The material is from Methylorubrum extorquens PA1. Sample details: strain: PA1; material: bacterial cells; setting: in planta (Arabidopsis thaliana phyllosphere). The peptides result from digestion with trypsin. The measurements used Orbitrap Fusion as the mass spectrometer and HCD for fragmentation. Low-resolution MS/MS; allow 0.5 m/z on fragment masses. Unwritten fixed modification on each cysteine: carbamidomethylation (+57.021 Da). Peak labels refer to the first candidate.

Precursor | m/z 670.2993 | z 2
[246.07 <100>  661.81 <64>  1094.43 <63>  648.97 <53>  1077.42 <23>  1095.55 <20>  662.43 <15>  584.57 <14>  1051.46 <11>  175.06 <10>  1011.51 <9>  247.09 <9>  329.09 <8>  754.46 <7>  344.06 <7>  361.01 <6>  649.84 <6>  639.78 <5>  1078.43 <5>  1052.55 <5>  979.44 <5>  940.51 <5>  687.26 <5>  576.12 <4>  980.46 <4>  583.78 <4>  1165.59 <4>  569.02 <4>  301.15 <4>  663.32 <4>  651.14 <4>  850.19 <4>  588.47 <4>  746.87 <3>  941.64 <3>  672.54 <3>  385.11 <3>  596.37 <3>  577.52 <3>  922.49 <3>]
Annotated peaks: 175.06 y1 +R, 246.07 y2 +A, 361.01 y3 +D, 754.46 y6 +TYE, 940.51 y8 +GE, 1011.51 y9 +A, 584.57 y10^2+ +R, 329.09 b2 +[Carbamyl]-ER, 687.26 b6, 850.19 b7 +Y, 979.44 b8 +E, 1094.43 b9 +D, 1165.59 b10 +A, 922.49 y8-18, 1077.42 b9-17, 301.15 a2, 941.64 y8 iso1, 1078.43 b9-17 iso1, 1095.55 b9 iso1
Likeliest peptide: [Carbamyl]-ERAGETYEDAR
ID confidence: 60%
Measured neutral mass: 1338.584 Da